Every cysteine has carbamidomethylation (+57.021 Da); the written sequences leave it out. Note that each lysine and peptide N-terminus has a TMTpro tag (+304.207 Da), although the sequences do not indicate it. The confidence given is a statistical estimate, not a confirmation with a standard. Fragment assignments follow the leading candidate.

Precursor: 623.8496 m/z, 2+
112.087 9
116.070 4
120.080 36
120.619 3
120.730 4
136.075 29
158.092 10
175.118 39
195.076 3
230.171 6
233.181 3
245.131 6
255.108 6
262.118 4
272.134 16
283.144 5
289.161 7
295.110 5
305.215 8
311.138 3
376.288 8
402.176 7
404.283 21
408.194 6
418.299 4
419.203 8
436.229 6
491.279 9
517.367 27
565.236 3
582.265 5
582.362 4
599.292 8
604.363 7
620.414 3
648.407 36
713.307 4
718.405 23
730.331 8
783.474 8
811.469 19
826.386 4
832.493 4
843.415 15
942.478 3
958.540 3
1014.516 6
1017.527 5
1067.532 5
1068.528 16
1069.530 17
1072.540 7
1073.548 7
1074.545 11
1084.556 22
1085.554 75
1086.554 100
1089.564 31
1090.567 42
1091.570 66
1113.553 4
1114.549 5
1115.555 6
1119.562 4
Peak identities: 175.118 -> y1, 289.161 -> y2, 436.229 -> y3, 599.292 -> y4, 730.331 -> y5, 843.415 -> y6, 404.283 -> b1, 517.367 -> b2, 648.407 -> b3, 811.469 -> b4, 958.540 -> b5, 158.092 -> y1-NH3, 272.134 -> y2-NH3, 419.203 -> y3-NH3, 582.265 -> y4-NH3, 713.307 -> y5-NH3, 826.386 -> y6-NH3, 376.288 -> a1, 620.414 -> a3, 783.474 -> a4, 408.194 -> int(LMY), 112.087 -> imm(R-NH3), 120.080 -> imm(F), 136.075 -> imm(Y), 305.215 -> whole tag
Peptide: VLMYFNR (99%)
Modified residues: only the fixed ones
Formula: C52[13C]7H92N12[15N]2O13S
Intensity explained: 39%
Bond coverage: 6 of 6
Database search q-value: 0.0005
Species: Homo sapiens
Precursor neutral mass: 1245.685 Da

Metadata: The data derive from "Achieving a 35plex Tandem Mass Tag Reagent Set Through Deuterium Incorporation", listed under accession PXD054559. Source organism: Homo sapiens. The sample: material: cells. Enzyme: trypsin. Fragmentation mode: HCD.